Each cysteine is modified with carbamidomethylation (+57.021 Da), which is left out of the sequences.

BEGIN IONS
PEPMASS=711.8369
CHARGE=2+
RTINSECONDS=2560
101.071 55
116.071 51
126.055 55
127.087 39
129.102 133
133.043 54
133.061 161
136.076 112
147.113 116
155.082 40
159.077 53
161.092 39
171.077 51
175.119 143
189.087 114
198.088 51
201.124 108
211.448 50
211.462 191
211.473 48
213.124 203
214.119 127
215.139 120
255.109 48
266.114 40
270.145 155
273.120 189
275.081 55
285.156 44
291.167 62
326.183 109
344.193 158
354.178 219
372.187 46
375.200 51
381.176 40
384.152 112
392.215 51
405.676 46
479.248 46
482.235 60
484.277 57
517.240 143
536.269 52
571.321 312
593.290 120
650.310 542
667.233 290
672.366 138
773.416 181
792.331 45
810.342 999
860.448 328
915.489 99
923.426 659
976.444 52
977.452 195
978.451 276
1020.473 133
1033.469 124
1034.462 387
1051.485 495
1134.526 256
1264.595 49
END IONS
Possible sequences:
1. GTGGVQLCGGGSTGSK | 99%
PTMs: only the fixed ones | Chemical formula: C55H95N19O23S | Intensity explained: 57% | Bonds covered: 12 of 15 | Source protein: Corneodesmosin (CDSN, Q15517) | Residues: 373-388 | Taxon: Homo sapiens | Neutral mass: 1421.659 Da
Fragment assignments: 101.071 (imm(Q)) | 129.102 (y1-H2O) | 133.043 (imm(C(cam))) | 147.113 (y1) | 159.077 (b2) | 161.092 (int. ST-CO) | 171.077 (int. ST-H2O) | 189.087 (int. ST) | 198.088 (b3-H2O) | 214.119 (int. GGV) | 255.109 (b4-H2O) | 273.120 (b4) | 275.081 (int. CGG) | 285.156 (int. GVQ) | 291.167 (y3) | 344.193 (a5) | 354.178 (b5-H2O) | 372.187 (b5) | 392.215 (y4) | 405.676 (y9++) | 479.248 (y5) | 482.235 (b6-H2O) | 517.240 (y11-H2O++) | 536.269 (y6) | 593.290 (y7) | 650.310 (y8) | 792.331 (y9-H2O) | 810.342 (y9) | 923.426 (y10) | 1033.469 (y11-H2O) | 1034.462 (y11-NH3) | 1051.485 (y11) | 1264.595 (y14)

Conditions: organism=Homo sapiens. Experimental condition: material: stimulated saliva; extract: LysC and trypsin digest; method: nano-LC C18 reversed phase, Q Exactive HF, top12 DDA HCD. Which fragmentation method? HCD.